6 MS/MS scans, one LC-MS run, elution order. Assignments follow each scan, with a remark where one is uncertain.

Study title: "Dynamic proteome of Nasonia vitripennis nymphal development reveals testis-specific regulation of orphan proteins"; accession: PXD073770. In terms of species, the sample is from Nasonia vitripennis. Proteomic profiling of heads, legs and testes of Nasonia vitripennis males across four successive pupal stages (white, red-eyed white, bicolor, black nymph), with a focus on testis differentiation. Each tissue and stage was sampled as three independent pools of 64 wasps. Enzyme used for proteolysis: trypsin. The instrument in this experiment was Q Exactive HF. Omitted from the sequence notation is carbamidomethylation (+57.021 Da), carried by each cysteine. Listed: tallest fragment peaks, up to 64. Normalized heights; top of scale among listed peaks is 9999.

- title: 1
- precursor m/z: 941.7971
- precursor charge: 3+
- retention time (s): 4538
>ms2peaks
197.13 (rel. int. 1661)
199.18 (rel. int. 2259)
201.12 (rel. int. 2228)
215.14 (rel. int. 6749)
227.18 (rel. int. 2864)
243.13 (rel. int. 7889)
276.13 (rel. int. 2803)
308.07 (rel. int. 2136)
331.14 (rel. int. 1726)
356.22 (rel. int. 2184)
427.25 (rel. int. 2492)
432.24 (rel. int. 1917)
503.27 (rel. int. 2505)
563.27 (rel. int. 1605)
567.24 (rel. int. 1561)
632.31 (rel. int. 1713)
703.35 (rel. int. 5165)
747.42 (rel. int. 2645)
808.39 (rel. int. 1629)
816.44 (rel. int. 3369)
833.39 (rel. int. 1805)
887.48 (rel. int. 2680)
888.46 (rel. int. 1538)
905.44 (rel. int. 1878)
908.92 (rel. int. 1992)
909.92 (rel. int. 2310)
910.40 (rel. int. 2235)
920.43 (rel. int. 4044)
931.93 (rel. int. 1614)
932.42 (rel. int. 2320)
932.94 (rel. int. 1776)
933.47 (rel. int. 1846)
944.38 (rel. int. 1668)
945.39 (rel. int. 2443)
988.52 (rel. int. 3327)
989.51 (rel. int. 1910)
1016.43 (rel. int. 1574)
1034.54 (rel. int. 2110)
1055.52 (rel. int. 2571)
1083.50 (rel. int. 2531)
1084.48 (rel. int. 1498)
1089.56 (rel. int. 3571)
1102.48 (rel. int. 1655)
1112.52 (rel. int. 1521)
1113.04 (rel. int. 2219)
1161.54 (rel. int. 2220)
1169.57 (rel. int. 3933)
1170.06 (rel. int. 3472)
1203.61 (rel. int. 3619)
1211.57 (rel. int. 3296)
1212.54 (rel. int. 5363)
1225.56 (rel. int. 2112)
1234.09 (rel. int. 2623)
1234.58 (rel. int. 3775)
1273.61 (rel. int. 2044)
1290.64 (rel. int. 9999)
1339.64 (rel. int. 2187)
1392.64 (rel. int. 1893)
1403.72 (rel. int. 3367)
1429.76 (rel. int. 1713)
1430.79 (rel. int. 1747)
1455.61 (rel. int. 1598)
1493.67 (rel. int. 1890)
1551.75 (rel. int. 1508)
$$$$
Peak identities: 215.14 a2; 243.13 b2; 356.22 b3; 503.27 y4; 833.39 y7; 905.44 y15²⁺; 920.43 y8; 1055.52 y18²⁺; 1083.50 y9; 1112.52 y19²⁺; 1169.57 y20²⁺; 1211.57 y10; 1225.56 y21-NH3²⁺; 1234.09 y21²⁺; 1290.64 y22²⁺; 1339.64 y11
Best hit: ELLENNSNVDEILKQYSSENVEQK isolated at M+1
Assignment confidence: leaning
Also possible: ELLENN[Deamidated]SNVDEILKQYSSENVEQK (doubtful)
Protein match: 3-hydroxyisobutyryl-CoA hydrolase, mitochondrial (A0A7M7QK53); Organism: Nasonia vitripennis

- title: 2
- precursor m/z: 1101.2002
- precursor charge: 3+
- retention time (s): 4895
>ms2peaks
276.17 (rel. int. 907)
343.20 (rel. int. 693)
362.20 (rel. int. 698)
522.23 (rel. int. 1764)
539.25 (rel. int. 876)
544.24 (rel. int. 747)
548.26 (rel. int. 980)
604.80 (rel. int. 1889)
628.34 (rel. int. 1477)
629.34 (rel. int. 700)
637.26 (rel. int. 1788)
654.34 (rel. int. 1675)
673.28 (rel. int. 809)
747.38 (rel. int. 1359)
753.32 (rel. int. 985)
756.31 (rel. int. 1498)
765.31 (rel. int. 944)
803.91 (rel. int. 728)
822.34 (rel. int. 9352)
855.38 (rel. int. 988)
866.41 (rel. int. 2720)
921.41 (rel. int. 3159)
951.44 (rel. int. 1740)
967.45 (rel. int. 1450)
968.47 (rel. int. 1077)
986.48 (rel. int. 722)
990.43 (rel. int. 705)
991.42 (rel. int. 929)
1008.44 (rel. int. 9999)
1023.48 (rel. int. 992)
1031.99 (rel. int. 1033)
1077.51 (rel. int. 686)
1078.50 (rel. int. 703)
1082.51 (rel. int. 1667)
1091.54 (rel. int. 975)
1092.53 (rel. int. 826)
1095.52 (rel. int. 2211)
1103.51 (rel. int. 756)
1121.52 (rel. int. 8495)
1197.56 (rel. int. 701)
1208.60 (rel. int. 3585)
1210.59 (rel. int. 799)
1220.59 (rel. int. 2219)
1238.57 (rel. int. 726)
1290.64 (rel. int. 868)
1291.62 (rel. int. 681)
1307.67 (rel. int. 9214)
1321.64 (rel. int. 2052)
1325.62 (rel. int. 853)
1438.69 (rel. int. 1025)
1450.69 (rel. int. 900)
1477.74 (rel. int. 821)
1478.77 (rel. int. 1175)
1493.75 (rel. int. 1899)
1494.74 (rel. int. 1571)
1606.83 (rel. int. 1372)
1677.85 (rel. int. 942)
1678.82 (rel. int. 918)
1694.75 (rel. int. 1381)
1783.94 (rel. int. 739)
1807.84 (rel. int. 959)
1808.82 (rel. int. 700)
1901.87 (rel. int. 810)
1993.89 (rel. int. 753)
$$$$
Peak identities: 343.20 internal QIT; 362.20 y3; 522.23 y4; 539.25 b10-H2O²⁺; 544.24 internal WLDE; 548.26 b10²⁺; 604.80 b11²⁺; 637.26 y5; 654.34 b12²⁺; 747.38 b13²⁺; 753.32 b7; 765.31 y6; 803.91 b14²⁺; 822.34 y7; 866.41 b8; 921.41 y8; 967.45 b9; 990.43 y9-H2O; 991.42 y9-NH3; 1008.44 y9; 1031.99 b18-H2O²⁺; 1077.51 b10-H2O; 1078.50 b10-NH3; 1095.52 b10; 1103.51 y10-H2O; 1121.52 y10; 1208.60 b11; 1220.59 y11; 1290.64 b12-NH3; 1307.67 b12; 1321.64 y12; 1450.69 y13; 1493.75 b13; 1606.83 b14; 1694.75 y15; 1807.84 y16; 1993.89 y17
Best hit: NAHSQSQITQLVWLDEETVISVGQDCNTK isolated at M+1
Assignment confidence: confident
Matched intensity: 75%; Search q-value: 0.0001

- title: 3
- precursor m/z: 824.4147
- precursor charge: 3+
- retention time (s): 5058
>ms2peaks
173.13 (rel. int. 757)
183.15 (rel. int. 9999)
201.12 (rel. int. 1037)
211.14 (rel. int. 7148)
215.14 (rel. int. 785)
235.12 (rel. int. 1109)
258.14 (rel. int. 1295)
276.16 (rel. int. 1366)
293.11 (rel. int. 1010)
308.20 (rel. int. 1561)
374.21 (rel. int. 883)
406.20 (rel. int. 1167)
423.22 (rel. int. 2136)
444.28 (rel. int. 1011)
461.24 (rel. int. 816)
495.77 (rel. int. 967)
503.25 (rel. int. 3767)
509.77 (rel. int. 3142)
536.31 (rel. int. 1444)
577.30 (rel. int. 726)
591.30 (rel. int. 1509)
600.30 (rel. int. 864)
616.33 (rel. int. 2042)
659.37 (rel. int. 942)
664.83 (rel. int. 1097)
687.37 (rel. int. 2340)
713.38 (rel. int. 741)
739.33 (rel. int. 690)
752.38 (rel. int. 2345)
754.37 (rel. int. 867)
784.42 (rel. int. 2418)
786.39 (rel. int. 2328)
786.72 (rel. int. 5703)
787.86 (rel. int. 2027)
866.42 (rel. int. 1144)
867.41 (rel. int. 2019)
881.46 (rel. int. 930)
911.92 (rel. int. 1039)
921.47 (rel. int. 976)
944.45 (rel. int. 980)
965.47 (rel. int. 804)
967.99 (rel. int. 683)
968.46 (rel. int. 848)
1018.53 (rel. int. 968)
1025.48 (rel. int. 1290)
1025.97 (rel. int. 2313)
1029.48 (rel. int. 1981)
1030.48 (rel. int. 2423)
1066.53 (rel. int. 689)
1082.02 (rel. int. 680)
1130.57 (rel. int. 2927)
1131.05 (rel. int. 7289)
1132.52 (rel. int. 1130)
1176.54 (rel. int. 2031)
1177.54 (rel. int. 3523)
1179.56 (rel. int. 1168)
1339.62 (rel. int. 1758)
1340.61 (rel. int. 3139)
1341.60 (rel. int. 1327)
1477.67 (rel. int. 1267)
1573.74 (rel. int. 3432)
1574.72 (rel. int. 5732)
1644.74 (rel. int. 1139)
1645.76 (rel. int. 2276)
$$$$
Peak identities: 183.15 a2; 211.14 b2; 235.12 internal PH; 258.14 y2-H2O; 276.16 y2; 293.11 internal YE; 308.20 b3; 374.21 internal PLY; 406.20 y3-NH3; 423.22 y3; 503.25 internal PLYE; 536.31 y4; 616.33 internal PLYEI; 687.37 internal PLYEIA; 713.38 b6; 739.33 y11²⁺; 752.38 y6; 754.37 y18³⁺; 786.72 y19³⁺; 787.86 y12²⁺; 867.41 y7; 944.45 y15²⁺; 968.46 b16²⁺; 1025.97 y16²⁺; 1030.48 y8; 1131.05 y18²⁺; 1177.54 y9; 1179.56 y19²⁺; 1340.61 y10; 1477.67 y11; 1574.72 y12; 1645.76 y13
Best hit: LPPLYEIAPHYFYN[Deamidated]SELFEK
Assignment confidence: confident
Mass error: +5.1 ppm; Matched intensity: 66%; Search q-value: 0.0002; Protein match: Uncharacterized protein (100118565, A0A7M6UW47); Organism: Nasonia vitripennis

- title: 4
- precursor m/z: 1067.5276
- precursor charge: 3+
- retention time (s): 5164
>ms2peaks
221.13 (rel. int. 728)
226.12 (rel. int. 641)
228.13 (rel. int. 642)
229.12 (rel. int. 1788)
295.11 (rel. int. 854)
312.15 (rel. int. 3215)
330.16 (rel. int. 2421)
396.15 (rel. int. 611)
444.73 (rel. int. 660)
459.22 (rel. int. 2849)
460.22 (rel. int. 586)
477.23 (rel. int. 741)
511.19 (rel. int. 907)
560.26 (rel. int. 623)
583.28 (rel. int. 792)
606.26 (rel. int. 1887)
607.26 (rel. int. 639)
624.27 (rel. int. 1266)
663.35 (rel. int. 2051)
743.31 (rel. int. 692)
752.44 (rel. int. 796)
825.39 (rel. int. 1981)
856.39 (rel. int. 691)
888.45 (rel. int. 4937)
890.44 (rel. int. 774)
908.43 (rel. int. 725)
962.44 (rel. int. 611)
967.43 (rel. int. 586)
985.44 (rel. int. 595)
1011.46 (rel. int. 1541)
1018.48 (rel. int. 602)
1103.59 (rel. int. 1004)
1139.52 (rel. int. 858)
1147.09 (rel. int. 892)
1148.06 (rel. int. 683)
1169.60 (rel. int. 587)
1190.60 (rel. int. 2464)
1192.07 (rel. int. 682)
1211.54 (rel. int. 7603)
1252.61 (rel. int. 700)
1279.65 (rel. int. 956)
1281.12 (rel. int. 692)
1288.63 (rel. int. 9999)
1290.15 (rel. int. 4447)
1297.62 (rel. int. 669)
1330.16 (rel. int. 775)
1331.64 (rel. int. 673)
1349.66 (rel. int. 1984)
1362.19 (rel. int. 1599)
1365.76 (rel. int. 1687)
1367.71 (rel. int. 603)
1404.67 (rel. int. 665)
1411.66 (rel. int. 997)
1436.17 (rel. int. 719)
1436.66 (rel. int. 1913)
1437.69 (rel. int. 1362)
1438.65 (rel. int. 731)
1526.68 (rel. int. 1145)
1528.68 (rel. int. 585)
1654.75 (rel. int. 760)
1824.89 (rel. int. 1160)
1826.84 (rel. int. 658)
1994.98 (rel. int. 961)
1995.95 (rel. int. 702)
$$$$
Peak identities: 228.13 internal GIG; 229.12 b2; 312.15 b3-H2O; 330.16 b3; 459.22 b4-H2O; 477.23 b4; 583.28 y4; 606.26 y9²⁺; 624.27 b5; 743.31 y5; 856.39 y6; 967.43 y7-H2O; 985.44 y7; 1147.09 y20²⁺; 1190.60 y21²⁺; 1211.54 y9; 1279.65 y23-H2O²⁺; 1330.16 y24-CH4SO²⁺; 1362.19 y24²⁺; 1411.66 y11; 1526.68 y12; 1654.75 y13; 1824.89 y15; 1994.98 y17
Best hit: DLTFM[Oxidation]PVSGQLGIGLKDSIPEELCSWYK isolated at M+1
Assignment confidence: confident
Matched intensity: 41%; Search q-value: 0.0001

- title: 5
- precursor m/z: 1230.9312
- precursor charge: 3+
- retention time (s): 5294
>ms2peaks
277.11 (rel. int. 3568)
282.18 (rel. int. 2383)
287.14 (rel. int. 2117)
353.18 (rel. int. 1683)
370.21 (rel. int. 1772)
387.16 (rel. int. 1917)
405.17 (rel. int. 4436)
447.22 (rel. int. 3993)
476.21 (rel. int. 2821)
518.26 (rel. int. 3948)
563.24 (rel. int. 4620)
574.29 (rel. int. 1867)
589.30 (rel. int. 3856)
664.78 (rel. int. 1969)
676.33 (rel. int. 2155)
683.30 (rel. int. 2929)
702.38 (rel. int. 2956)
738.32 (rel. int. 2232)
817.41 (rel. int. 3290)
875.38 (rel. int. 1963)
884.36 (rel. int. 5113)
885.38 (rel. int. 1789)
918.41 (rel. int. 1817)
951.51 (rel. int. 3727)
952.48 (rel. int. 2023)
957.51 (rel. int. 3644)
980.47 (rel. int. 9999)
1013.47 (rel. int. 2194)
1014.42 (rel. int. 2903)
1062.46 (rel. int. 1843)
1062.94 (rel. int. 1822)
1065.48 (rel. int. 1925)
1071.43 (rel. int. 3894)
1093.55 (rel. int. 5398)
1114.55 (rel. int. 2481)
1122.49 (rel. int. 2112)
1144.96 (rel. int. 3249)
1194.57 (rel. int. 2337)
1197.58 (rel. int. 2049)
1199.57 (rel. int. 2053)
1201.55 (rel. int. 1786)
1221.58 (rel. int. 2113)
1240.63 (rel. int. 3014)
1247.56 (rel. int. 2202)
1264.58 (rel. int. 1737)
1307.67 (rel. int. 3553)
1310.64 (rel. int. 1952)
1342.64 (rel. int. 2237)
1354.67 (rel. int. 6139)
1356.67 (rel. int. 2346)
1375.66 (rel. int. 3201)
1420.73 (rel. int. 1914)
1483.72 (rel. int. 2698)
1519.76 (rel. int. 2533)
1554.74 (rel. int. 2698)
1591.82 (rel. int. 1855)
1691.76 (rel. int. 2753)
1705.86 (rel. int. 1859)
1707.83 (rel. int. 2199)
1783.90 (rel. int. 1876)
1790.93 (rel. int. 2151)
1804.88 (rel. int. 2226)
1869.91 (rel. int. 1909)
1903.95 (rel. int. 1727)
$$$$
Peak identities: 277.11 y3; 287.14 internal SAQ; 353.18 b3-NH3; 370.21 b3; 387.16 y4-H2O; 405.17 y4; 476.21 y5; 563.24 y6; 676.33 y7; 683.30 b6-NH3; 918.41 b8; 1013.47 y10; 1065.48 b9; 1197.58 y12; 1240.63 y24-NH3²⁺; 1247.56 b11-NH3; 1264.58 b11; 1420.73 y14-H2O; 1869.91 y18
Best hit: QIQSNESMFQACIAVLSSEQQLALHEALSAQSGN isolated at M+1
Assignment confidence: fairly confident
Matched intensity: 26%; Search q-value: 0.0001; Protein match: TOG domain-containing protein (100114314, A0A7M7G908); Organism: Nasonia vitripennis

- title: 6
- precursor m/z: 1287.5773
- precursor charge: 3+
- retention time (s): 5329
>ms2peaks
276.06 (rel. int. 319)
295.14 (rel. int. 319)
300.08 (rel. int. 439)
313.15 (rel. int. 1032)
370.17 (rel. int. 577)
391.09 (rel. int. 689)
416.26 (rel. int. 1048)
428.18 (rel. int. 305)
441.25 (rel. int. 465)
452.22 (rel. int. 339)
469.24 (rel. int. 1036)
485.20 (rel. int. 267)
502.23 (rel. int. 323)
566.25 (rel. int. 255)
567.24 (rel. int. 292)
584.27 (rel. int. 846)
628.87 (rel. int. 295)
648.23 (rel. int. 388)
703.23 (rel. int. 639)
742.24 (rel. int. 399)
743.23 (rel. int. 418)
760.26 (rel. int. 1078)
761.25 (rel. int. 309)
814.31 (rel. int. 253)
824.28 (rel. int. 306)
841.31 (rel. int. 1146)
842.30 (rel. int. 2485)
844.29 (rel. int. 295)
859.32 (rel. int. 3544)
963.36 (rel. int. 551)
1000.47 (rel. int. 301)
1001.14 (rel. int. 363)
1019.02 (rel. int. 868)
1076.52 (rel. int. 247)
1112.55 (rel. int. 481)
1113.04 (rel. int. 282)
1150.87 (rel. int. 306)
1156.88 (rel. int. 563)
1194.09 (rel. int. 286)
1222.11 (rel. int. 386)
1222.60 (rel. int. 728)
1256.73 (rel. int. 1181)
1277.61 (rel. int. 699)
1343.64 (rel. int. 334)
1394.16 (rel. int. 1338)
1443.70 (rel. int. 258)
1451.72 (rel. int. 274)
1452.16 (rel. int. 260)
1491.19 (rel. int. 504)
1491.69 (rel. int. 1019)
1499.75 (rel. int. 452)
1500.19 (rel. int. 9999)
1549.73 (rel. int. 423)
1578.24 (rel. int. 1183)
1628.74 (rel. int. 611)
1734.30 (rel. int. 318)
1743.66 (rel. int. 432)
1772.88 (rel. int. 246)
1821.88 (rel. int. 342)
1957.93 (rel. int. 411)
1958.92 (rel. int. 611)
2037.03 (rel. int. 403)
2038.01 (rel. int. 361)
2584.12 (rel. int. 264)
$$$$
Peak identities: 276.06 b2; 295.14 internal PNT-H2O; 313.15 internal PNT; 370.17 internal PNTG; 391.09 b3; 416.26 y3; 428.18 internal DPNT; 469.24 internal PNTGV; 628.87 y10²⁺; 703.23 b6; 742.24 b7-H2O; 743.23 b7-NH3; 760.26 b7; 841.31 b8-H2O; 842.30 b8-NH3; 859.32 b8; 1019.02 y16²⁺; 1076.52 y17²⁺; 1222.11 y20²⁺; 1222.60 y20²⁺+i; 1256.73 y10; 1277.61 y21-NH3²⁺; 1343.64 y22²⁺; 1394.16 y23²⁺; 1491.19 y25-H2O²⁺; 1491.69 y25-NH3²⁺; 1500.19 y25²⁺; 1549.73 y26²⁺; 1578.24 y27²⁺; 1628.74 y28²⁺; 1734.30 y30²⁺; 2037.03 y16
Best hit: DCDPNTGVPDTDQGYADEYMLEDLEITLRDQIR isolated at M+3
Assignment confidence: fairly confident
Matched intensity: 75%; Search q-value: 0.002; Protein match: Coatomer subunit gamma (A0A7M7PXV6); Organism: Nasonia vitripennis